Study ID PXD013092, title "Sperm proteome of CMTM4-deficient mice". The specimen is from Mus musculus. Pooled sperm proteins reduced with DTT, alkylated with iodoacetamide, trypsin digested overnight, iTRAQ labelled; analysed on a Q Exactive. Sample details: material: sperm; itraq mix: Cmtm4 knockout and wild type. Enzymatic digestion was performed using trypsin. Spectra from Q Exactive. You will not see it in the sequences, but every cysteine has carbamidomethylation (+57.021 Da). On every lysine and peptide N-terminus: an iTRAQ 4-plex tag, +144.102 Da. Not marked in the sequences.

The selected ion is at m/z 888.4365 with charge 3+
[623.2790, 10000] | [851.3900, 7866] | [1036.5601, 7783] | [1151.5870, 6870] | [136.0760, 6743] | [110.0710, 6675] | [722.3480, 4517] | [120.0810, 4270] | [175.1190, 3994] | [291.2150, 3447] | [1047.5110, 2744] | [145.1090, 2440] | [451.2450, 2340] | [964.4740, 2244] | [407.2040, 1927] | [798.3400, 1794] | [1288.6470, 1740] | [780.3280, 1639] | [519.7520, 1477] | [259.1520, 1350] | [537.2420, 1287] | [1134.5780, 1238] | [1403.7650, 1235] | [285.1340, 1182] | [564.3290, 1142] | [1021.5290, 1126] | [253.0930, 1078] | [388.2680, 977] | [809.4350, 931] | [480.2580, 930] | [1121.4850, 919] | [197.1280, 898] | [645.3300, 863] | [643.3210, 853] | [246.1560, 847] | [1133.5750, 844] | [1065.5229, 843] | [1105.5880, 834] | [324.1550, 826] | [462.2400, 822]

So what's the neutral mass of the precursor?
Result 2662.288 Da; calc: (m/z − 1.00728) × 3.

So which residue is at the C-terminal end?
Arginine, R.

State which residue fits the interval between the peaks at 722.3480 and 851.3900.
Here the gap is 129.0420, a match for glutamate (E) with its residue mass of 129.0426.

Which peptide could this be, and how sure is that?
FDTDVELTYFHN[Deamidated]GGILNYMIR
Estimated confidence: 99%

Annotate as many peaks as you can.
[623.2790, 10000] b4 | [851.3900, 7866] b6 | [1036.5601, 7783] y9 | [1151.5870, 6870] y10 | [136.0760, 6743] imm(Y) | [110.0710, 6675] imm(H) | [722.3480, 4517] b5 | [120.0810, 4270] imm(F) | [175.1190, 3994] y1 | [291.2150, 3447] ? | [1047.5110, 2744] b8-H2O | [145.1090, 2440] cleaved tag | [451.2450, 2340] ? | [964.4740, 2244] b7 | [407.2040, 1927] b2 | [798.3400, 1794] ? | [1288.6470, 1740] y11 | [780.3280, 1639] ? | [519.7520, 1477] ? | [259.1520, 1350] ? | [537.2420, 1287] ? | [1134.5780, 1238] ? | [1403.7650, 1235] ? | [285.1340, 1182] internal FH | [564.3290, 1142] ? | [1021.5290, 1126] ? | [253.0930, 1078] internal HN[Deamidated] | [388.2680, 977] ? | [809.4350, 931] y6 | [480.2580, 930] a3 | [1121.4850, 919] ? | [197.1280, 898] ? | [645.3300, 863] ? | [643.3210, 853] ? | [246.1560, 847] ? | [1133.5750, 844] ? | [1065.5229, 843] b8 | [1105.5880, 834] ? | [324.1550, 826] ? | [462.2400, 822] ?

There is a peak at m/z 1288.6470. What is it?
Identity of m/z 1288.6470: y11 - the last 11 residues (HNGGILNYMIR), charge 1+.

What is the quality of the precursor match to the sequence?
The calculated m/z is 888.4359, so the error is +0.7 ppm.

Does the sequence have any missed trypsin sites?
Zero missed sites.